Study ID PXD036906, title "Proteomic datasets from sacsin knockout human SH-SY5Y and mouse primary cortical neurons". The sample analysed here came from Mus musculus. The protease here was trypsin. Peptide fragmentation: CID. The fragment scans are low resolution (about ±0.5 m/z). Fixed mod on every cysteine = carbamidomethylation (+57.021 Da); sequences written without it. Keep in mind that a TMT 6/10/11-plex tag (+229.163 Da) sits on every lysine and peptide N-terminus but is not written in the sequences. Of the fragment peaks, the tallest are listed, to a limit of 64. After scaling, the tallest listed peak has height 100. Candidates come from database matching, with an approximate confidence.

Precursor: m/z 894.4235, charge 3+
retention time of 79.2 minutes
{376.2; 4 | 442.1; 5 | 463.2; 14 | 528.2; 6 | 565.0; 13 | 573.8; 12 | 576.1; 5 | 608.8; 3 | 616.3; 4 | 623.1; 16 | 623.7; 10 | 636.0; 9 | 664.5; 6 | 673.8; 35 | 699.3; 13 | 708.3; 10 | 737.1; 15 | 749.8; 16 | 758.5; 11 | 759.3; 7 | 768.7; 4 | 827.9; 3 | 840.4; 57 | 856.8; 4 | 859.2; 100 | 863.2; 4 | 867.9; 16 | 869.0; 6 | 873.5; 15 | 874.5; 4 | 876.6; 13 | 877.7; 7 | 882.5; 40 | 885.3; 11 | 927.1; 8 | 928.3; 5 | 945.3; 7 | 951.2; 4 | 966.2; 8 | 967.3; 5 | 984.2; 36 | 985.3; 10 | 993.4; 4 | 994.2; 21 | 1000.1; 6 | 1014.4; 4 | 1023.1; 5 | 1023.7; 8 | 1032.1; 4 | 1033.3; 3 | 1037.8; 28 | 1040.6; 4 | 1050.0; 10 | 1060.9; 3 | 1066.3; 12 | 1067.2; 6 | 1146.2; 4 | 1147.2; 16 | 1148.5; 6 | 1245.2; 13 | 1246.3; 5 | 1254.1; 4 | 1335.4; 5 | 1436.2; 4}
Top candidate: LVSSPCCIVTSTYGW(kyn)TANM(ox)ER
ID confidence: fairly high
Next best: none
Formula: C110[13C]4H182N29[15N]O38S3
Mass error: -0.4 ppm
Explained intensity: 39%
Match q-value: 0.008
Protein: Heat shock protein HSP 90-beta (Hsp90ab1, P11499)
Observed mass: 2680.249 Da
Order not shown by the fragments: L1-V2, P5-C6, C7-I8, S11-T12, N18-E20
Labelled peaks:
840.4,b13-H2O++
984.2,y8
673.8,b10++
1147.2,y9
873.5,b6
737.1,y6
565.0,y4
1050.0,b17-H2O++
708.3,b11-H2O++
985.3,y8 13C
636.0,y5
966.2,y8-H2O
1023.7,b16++
927.1,y7
1335.4,y11
928.3,y7 13C
967.3,y8-H2O 13C
442.1,b2
1014.4,b16-H2O++
616.3,b4
1146.2,b8
874.5,b6 13C
1254.1,b20++
1436.2,y12